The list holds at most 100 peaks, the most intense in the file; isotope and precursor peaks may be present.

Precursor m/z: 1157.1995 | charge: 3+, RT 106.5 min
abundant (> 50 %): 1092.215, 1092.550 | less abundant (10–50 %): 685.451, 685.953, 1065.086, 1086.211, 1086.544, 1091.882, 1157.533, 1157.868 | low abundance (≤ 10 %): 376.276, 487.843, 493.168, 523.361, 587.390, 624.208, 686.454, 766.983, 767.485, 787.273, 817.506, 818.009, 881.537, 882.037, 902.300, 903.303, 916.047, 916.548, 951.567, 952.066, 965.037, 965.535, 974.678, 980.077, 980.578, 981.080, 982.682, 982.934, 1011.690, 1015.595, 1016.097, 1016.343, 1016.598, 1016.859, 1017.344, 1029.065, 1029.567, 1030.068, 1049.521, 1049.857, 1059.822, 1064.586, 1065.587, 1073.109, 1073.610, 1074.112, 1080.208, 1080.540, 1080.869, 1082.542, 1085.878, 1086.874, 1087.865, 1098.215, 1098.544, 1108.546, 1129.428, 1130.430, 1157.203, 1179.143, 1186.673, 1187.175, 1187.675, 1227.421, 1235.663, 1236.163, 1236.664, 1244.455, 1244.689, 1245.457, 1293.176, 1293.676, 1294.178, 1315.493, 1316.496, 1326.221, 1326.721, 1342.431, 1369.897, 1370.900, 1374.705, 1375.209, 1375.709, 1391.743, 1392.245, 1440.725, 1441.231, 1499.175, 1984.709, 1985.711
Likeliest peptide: (ac)-S(ph)DHEMYDNIDAGAS(ph)QTYPVQAGAIK(tmt)K(tmt) (0.98)
Mods: acetylation on the N-terminus, phosphorylation on S1, phosphorylation on S14, a TMT 6/10/11-plex tag on K25 and a TMT 6/10/11-plex tag on K26; Elemental formula: C138[13C]8H229N35[15N]2O54P2S; Calculated monoisotopic mass: 3468.5716 Da; Mass error: +1.5 ppm; Bond coverage: 14 of 25; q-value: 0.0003; Protein: Eukaryotic translation initiation factor 5A (PF3D7_1204300, Q8I603); Protein positions: 2-27; Measured neutral mass: 3468.577 Da; Order not fixed by the main ion series: S1-M5, N8-D10, G12-A13, P18-V19, G22-K25
Interpreted peaks:
376.276: y1
487.843: y5++
493.168: b4-H3PO4
523.361: y6++
587.390: y7++
624.208: b5-H3PO4
685.451: y9++
685.953: y9++ M+1
686.454: y9++ M+2
766.983: y10++
767.485: y10++ M+1
787.273: b6-H3PO4
817.506: y11++
818.009: y11++ M+1
881.537: y12++
882.037: y12++ M+1
902.300: b7-H3PO4
903.303: b7-H3PO4 M+1
916.047: y13-H3PO4++
916.548: y13-H3PO4++ M+1
951.567: y14-H3PO4++
952.066: y14-H3PO4++ M+1
965.037: y13++
965.535: y13++ M+1
974.678: y5
980.077: y15-H3PO4++
980.578: y15-H3PO4++ M+1
981.080: y15-H3PO4++ M+2
1015.595: y16-H3PO4++
1016.097: y16-H3PO4++ M+1
1016.343: b8-H3PO4
1016.598: y16-H3PO4++ M+2
1017.344: b8-H3PO4 M+1
1029.065: y15++
1029.567: y15++ M+1
1030.068: y15++ M+2
1064.586: y16++
1065.086: y16++ M+1
1065.587: y16++ M+2
1073.109: y17-H3PO4++
1073.610: y17-H3PO4++ M+1
1074.112: y17-H3PO4++ M+2
1129.428: b9-H3PO4
1130.430: b9-H3PO4 M+1
1157.203: prec+++
1186.673: y19-H3PO4++
1187.175: y19-H3PO4++ M+1
1187.675: y19-H3PO4++ M+2
1235.663: y19++
1236.163: y19++ M+1
1236.664: y19++ M+2
1244.455: b10-H3PO4
1245.457: b10-H3PO4 M+1
1293.176: y20++
1293.676: y20++ M+1
1294.178: y20++ M+2
1315.493: b11-H3PO4
1316.496: b11-H3PO4 M+1
1342.431: b10
1369.897: y9
1370.900: y9 M+1
1374.705: y21++
1375.209: y21++ M+1
1375.709: y21++ M+2

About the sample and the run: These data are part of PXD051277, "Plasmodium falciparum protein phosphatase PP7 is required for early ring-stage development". The sample derives from Plasmodium falciparum 3D7. Conditions of this sample: strain: 3D7 DiCre PP7-HA:loxP; material: schizonts (saponin-lysed parasite pellet); medium: RPMI 1640 with Albumax II in human erythrocytes; extract: SMOAC phosphopeptide enrichment, basic reversed-phase fractionation; tmt channels: vehicle (DMSO) vs rapamycin-induced PP7 disruption, 5 each; fraction: fraction 4. The peptides result from digestion with trypsin. Precursors were fragmented using CID; instrument: Orbitrap Eclipse.